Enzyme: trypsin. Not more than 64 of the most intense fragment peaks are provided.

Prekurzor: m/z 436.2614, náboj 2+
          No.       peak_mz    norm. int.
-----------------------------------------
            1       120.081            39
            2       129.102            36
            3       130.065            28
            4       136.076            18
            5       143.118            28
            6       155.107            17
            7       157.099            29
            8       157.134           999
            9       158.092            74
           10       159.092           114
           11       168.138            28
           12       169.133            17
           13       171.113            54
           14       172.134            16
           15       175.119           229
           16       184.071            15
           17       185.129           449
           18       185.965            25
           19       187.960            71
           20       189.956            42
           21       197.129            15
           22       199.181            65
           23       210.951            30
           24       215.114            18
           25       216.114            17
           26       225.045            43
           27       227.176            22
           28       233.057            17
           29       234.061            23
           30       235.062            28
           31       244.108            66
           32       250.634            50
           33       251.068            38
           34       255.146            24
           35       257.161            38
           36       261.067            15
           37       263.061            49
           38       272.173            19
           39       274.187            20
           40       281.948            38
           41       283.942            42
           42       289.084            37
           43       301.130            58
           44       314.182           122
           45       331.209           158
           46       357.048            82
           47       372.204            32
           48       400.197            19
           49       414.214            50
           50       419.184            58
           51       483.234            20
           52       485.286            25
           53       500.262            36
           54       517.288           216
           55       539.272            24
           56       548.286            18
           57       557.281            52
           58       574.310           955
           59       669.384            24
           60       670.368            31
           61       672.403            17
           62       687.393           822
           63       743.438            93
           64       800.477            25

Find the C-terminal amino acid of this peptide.
Arginine (R)

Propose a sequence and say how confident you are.
ALLGWGVR (99%)

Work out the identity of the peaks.
157.134: a2
574.310: y5
687.393: y6
185.129: b2
175.119: y1
517.288: y4
331.209: y3
314.182: y3-NH3
159.092: W immonium
158.092: y1-NH3
244.108: int. GW
199.181: int. LL-CO
301.130: int. GWG
171.113: int. LG
557.281: y5-NH3
414.214: int. LGWG
250.634: y4-NH3^2
257.161: y2-NH3
129.102: int. GV-CO
500.262: y4-NH3
670.368: y6-NH3
157.099: int. GV
143.118: int. LG-CO
800.477: y7
227.176: int. LL
274.187: y2
400.197: int. GWGV
216.114: int. GW-CO

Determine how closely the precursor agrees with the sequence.
Expected m/z 436.2611; deviation +0.8 ppm.

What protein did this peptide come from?
Ubiquitin-like modifier-activating enzyme ATG7 (PTSG_03857, F2U5K9, Salpingoeca rosetta), residues 316 to 323.